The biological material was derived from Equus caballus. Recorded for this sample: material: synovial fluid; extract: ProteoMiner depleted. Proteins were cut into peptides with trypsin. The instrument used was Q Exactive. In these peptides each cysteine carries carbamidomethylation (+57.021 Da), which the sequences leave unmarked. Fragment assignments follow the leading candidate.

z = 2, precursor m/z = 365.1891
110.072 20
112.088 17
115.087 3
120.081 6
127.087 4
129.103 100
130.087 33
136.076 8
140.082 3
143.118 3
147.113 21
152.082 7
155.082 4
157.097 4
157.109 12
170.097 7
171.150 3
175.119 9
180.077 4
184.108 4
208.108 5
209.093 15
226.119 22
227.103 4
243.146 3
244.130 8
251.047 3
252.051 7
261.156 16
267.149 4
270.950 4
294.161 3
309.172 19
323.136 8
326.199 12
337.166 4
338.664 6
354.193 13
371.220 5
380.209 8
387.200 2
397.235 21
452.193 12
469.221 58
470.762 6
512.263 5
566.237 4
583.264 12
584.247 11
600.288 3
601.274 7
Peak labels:
m/z 129.103: y1-18
m/z 469.221: b4
m/z 130.087: y1-17
m/z 226.119: b2
m/z 147.113: y1
m/z 261.156: y3
m/z 209.093: b2-17
m/z 583.264: b6
m/z 452.193: b4-17
m/z 244.130: y3-17
m/z 208.108: b2-18
m/z 566.237: b6-17
m/z 243.146: y3-18
Hits: {"QPGWGGK": "outside chance"}